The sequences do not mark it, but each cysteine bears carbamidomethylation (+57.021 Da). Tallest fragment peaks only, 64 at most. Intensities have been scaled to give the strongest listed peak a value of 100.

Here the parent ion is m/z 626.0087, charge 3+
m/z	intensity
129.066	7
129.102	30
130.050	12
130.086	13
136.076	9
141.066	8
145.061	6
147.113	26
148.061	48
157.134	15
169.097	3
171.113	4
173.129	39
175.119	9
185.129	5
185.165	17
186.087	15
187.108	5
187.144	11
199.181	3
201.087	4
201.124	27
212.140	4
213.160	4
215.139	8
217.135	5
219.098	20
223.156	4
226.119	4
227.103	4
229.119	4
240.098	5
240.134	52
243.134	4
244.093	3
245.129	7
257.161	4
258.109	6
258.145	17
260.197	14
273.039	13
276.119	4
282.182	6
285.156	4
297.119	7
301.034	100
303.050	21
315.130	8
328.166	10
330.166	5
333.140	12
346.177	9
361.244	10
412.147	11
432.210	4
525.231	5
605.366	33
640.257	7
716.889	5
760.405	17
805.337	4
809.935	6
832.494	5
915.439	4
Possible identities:
#1 GSLVSLEDDKNIPFTIK, very strong, 99%
PTMs: none | Molecular formula: C84H138N20O28 | Theoretical neutral mass: 1874.9989 Da | Precursor error: +2.8 ppm | Explained intensity: 32% | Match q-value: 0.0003
Ion assignments: 129.102 = y1-H2O; 130.086 = y1-NH3; 145.061 = b2; 147.113 = y1; 240.134 = b3-H2O; 258.145 = b3; 260.197 = y2; 328.166 = internal PFT-H2O; 330.166 = internal SLE; 346.177 = internal PFT; 361.244 = y3; 605.366 = y5; 716.889 = y12 2+; 760.405 = y13 2+; 809.935 = y14 2+; 832.494 = y7

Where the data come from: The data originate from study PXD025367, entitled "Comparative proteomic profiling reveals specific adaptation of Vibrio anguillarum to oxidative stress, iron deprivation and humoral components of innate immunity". The sample analysed here came from Vibrio anguillarum. The peptides come from proteins digested with trypsin. Setup: Q Exactive, HCD.